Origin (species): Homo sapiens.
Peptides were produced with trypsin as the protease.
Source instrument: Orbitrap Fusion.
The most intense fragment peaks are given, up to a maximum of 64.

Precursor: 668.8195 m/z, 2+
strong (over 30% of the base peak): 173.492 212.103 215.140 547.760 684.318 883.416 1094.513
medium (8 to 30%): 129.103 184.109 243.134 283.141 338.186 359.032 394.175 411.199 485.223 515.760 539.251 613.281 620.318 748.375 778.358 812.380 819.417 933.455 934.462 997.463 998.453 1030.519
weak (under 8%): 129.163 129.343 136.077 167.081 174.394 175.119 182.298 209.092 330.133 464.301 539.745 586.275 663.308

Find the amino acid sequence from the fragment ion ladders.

With a charge of 2+, the precursor at m/z 668.8195 amounts to 1335.624 Da as a neutral molecule.

y series, read from the C-terminus, beginning at water plus a proton (19.018):
y1 175.119: +156.101 = R
y2 338.186: +163.067 = Y
y3 485.223: +147.037 = M(+15.99)
y4 613.281: +128.058 = Q
y5 684.318: +71.037 = A
y6 812.380: +128.062 = Q
y7 883.416: +71.036 = A
y8 997.463: +114.047 = N
y9 1094.513: +97.050 = P
How far from the last y ion to MH+? 242.12 = a mass that would fit E + L/I, or K + N, or N + Q

These steps get as far as [gap 242.12]PNAQAQM[+15.9949]YR, leaving the gaps open.

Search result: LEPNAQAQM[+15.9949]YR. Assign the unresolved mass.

- LE: calculated 242.127, observed 242.12
Calculated mass 1335.624 Da; observed 1335.624 Da.

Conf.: 0.99
Peak annotations:
immonium Y	136.077
y1	175.119
internal PN-CO	184.109
internal PN	212.103
a2	215.140
b2	243.134
internal PNA	283.141
y2	338.186
internal PNAQ	411.199
y3	485.223
y9-CH4SO++	515.760
y9-NH3++	539.251
y9++	547.760
y4	613.281
y5-CH4SO	620.318
y5	684.318
y6-CH4SO	748.375
y6	812.380
y7-CH4SO	819.417
y7	883.416
y8-CH4SO	933.455
y8-CH4SO isotope	934.462
y8	997.463
y9-CH4SO	1030.519
y9	1094.513